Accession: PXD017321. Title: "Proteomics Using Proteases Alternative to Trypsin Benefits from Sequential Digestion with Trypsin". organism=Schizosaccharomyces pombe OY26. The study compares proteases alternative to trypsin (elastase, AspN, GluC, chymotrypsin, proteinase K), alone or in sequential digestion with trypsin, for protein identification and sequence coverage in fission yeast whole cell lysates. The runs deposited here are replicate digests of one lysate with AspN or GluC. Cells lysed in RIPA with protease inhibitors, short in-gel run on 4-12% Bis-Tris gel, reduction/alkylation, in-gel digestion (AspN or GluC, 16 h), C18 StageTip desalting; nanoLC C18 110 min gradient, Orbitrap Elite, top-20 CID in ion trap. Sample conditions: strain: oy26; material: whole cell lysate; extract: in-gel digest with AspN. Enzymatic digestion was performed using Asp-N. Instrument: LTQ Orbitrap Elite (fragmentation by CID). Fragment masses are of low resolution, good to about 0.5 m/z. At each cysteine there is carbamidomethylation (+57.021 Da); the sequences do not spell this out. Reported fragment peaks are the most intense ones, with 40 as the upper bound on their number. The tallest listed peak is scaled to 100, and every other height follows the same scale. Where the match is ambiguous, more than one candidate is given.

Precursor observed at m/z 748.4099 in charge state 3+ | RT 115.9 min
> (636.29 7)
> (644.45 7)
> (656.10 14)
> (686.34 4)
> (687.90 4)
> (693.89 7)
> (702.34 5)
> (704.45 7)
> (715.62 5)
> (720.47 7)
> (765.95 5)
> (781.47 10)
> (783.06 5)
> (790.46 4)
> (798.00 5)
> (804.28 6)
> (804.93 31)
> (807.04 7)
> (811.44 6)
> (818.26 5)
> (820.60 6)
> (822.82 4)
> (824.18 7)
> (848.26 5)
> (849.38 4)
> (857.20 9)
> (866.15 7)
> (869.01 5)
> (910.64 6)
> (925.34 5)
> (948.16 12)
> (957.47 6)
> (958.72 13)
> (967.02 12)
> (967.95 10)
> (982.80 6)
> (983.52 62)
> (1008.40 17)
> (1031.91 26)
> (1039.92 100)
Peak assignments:
mz,ion
656.10,b17^3
720.47,y12^2
804.28,b7
857.20,b15-18^2
957.47,y8
958.72,y16^2
983.52,b17^2
1008.40,y17^2
1039.92,b18^2
What it could be:
1. DIVFVETVKRVPPYSYALF [confident, 99%]
PTMs: none | Elemental formula: C109H163N23O28 | Calculated monoisotopic mass: 2242.2038 Da | Backbone bonds with an ion: 6 of 18 | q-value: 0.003 | Neutral mass: 2242.208 Da | Order taken from the database: D1-I2, F4-T7, V8-V11, P12-A17